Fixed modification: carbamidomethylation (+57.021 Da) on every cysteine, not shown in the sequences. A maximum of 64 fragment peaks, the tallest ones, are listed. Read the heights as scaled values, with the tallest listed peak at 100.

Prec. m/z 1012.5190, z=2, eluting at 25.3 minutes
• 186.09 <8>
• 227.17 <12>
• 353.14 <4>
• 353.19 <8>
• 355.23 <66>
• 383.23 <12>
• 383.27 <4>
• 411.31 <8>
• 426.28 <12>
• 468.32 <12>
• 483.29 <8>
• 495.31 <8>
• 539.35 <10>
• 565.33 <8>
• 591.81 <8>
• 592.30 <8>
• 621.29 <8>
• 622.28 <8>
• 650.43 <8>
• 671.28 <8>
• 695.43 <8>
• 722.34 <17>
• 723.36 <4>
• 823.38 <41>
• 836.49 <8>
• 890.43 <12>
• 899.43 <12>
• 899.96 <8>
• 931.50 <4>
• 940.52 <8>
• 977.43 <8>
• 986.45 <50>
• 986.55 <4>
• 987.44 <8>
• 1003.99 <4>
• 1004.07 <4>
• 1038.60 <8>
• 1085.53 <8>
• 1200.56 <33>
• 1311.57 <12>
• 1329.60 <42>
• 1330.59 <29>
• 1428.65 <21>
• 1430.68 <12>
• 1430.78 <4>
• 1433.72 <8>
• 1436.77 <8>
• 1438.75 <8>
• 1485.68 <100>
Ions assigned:
* 621.29 = y6
* 722.34 = y7 +T
* 823.38 = y8 +T
* 986.45 = y9 +Y
* 1085.53 = y10 +V
* 1200.56 = y11 +D
* 1329.60 = y12 +E
* 1428.65 = y13 +V
* 1485.68 = y14 +G
* 899.43 = y17++ +QLA
* 227.17 = b2 +LI
* 355.23 = b3 +Q
* 468.32 = b4 +L
* 539.35 = b5 +A
* 695.43 = b7 +GV
* 1038.60 = b10 +EDV
* 1311.57 = y12-H2O
* 890.43 = y17-H2O++
* 1003.99 = parent-NH3++
Putative IDs: {"LIQLAGVEDVYTTSNGSTR": "near certain, 99%"}
PTMs: none | Calculated mass: 2023.0222 Da | Cleavages seen: 12 of 18 | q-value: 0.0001 | Measured neutral mass: 2023.023 Da

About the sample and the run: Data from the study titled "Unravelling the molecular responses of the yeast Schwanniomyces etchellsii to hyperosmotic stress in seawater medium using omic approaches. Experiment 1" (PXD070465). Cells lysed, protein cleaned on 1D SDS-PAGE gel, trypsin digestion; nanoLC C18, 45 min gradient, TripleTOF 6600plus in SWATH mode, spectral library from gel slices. Conditions of this sample: organism: Schwanniomyces etchellsii; strain: CECT 11406; material: yeast cells. Digested with trypsin. Run on TripleTOF 6600+.